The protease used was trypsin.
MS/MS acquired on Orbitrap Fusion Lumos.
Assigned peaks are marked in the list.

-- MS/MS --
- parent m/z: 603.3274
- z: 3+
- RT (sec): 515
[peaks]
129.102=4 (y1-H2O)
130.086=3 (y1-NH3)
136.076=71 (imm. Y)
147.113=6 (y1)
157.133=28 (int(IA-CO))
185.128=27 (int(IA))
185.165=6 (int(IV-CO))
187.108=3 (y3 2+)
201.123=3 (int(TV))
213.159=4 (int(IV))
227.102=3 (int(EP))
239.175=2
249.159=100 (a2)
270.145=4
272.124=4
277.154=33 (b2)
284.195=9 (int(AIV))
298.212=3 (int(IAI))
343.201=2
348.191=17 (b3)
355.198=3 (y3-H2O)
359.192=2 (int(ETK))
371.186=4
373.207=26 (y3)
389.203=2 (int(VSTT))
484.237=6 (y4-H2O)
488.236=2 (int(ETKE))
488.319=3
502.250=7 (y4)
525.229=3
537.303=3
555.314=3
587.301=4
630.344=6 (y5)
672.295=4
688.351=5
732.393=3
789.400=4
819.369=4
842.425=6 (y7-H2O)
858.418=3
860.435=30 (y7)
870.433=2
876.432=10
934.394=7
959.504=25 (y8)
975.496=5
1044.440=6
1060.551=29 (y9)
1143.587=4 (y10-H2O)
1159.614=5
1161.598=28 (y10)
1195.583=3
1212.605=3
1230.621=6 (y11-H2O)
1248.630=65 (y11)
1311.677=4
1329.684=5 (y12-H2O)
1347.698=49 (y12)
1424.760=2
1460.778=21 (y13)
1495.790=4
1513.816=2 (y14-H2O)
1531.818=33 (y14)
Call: YIAIVSTTVETKEPEK
Confidence: 99%
Monoisotopic mass: 1806.9615 Da; Share of listed intensity explained: 86%; Cleavages seen: 12 of 15